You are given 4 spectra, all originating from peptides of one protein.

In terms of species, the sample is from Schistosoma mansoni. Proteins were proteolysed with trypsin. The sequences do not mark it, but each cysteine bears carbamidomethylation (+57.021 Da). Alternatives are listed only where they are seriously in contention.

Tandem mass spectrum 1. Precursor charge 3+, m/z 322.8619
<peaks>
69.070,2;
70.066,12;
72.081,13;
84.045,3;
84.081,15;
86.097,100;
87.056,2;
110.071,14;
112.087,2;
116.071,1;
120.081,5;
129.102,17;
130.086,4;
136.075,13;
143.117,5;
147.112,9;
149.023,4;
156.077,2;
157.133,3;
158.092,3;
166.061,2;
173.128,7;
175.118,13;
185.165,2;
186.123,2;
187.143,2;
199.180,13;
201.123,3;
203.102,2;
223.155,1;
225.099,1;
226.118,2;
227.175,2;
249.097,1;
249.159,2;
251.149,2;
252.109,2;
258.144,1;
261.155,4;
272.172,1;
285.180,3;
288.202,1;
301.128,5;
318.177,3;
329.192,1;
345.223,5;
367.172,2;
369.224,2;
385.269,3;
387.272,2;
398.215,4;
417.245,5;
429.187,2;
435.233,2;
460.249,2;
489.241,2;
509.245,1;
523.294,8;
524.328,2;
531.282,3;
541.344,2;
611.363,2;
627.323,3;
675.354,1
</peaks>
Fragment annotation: 147.112 (y1+ +K), 261.155 (y2+ +N), 398.215 (y3+ +H), 627.323 (y5+ +TQ), 227.175 (b2+ +LL), 129.102 (y1-H2O+), 130.086 (y1-NH3+), 509.245 (y4-NH3+), 199.180 (a2+), 252.109 (int. HN), 367.172 (int. TQH), 84.045 (imm. Q-NH3), 84.081 (imm. K-NH3), 86.097 (imm. L/I), 87.056 (imm. N), 110.071 (imm. H)
Rank 1: LLLTQHNK
Certainty: 0.99
Lower-ranked matches: none found

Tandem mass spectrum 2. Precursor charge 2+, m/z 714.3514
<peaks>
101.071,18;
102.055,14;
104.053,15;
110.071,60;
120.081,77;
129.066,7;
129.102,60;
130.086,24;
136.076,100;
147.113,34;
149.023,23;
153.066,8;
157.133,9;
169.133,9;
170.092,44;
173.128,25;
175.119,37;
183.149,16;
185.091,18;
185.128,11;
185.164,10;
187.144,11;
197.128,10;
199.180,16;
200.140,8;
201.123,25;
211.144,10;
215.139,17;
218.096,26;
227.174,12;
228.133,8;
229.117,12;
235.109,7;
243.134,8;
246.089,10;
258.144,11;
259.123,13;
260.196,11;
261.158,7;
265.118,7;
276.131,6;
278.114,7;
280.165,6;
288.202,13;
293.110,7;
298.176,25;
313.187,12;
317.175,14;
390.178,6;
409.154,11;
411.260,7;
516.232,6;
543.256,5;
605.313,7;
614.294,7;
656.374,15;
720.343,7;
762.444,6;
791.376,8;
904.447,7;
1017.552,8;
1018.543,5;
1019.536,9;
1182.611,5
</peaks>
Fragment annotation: 147.113 (y1+ +K), 260.196 (y2+ +L), 762.444 (y6+), 1019.536 (y8+ +EQ), 1182.611 (y9+ +Y), 246.089 (b2+ +NM), 409.154 (b3+ +Y), 129.102 (y1-H2O+), 130.086 (y1-NH3+), 218.096 (a2+), 390.178 (int. FQN), 101.071 (imm. Q), 102.055 (imm. E), 104.053 (imm. M), 120.081 (imm. F), 136.076 (imm. Y)
Rank 1: NMYEQFQNILK
Certainty: 0.99
Lower-ranked matches: none found

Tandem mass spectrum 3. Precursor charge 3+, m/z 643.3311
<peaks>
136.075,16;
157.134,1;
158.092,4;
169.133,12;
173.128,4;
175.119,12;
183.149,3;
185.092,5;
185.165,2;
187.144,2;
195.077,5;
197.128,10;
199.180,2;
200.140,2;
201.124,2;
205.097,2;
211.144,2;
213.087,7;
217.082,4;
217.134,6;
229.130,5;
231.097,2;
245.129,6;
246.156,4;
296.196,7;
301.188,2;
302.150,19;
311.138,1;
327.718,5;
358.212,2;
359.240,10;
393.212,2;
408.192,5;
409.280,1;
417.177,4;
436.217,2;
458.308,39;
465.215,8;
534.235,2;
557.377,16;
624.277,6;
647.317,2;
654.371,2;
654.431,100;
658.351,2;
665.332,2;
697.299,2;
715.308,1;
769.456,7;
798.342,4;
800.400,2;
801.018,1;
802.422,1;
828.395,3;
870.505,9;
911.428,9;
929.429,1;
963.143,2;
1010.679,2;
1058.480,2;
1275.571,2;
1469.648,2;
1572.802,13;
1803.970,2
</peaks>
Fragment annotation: 175.119 (y1+ +R), 246.156 (y2+ +A), 359.240 (y3+ +I), 458.308 (y4+ +V), 557.377 (y5+ +V), 654.431 (y6+ +P), 327.718 (y6++), 769.456 (y7+ +D), 870.505 (y8+ +T), 211.144 (b2+ +IP), 358.212 (b3+ +F), 665.332 (b6+ +YGS), 828.395 (b7+ +Y), 1058.480 (b9+ +TE), 158.092 (y1-NH3+), 229.130 (y2-NH3+), 647.317 (b6-H2O+), 911.428 (b8-H2O+), 183.149 (a2+), 800.400 (a7+), 169.133 (int. PV-CO), 185.092 (int. DP-CO), 197.128 (int. PV), 213.087 (int. DP), 217.082 (int. TD), 217.134 (int. PF-CO), 231.097 (int. TE), 245.129 (int. PF), 296.196 (int. PVV), 311.138 (int. FY), 408.192 (int. PFY), 409.280 (int. PVVI), 465.215 (int. PFYG), 715.308 (int. PFYGSY), 136.075 (imm. Y)
Rank 1: IPFYGSYTETDPVVIAR
Certainty: 0.99
Lower-ranked matches: none found

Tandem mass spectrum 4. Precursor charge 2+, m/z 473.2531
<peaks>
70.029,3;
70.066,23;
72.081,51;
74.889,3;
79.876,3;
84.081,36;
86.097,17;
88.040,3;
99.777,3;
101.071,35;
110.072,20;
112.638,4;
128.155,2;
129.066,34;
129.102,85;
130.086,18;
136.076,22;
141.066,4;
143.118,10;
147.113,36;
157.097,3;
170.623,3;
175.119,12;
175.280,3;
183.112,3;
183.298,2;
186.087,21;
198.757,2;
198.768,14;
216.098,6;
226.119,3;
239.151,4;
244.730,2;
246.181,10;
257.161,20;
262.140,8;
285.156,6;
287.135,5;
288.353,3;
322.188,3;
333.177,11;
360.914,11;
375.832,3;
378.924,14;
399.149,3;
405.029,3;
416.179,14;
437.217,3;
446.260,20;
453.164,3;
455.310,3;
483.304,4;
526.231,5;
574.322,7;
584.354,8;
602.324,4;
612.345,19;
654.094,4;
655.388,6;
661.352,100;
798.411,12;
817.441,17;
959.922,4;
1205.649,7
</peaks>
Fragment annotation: 147.113 (y1+ +K), 246.181 (y2+ +V), 446.260 (y4+ +AE), 574.322 (y5+ +Q), 661.352 (y6+ +S), 817.441 (y8+ +GV), 129.066 (b2+ +GA), 186.087 (b3+ +G), 285.156 (b4+ +V), 129.102 (y1-H2O+), 130.086 (y1-NH3+), 101.071 (a2+), 257.161 (a4+), 157.097 (int. GV), 216.098 (int. SQ), 287.135 (int. SQA), 416.179 (int. SQAE), 72.081 (imm. V), 84.081 (imm. K-NH3)
Rank 1: GAGVSQAEVK
Certainty: 0.99
Lower-ranked matches: none found

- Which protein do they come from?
  Signal recognition particle 54 kDa protein (G4VKV4).

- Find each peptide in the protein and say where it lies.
  IPFYGSYTETDPVVIAR (157-173), NMYEQFQNILK (331-341), GAGVSQAEVK (407-416), LLLTQHNK (417-424).

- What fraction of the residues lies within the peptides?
  The covered part amounts to 46 of 538 residues (9%).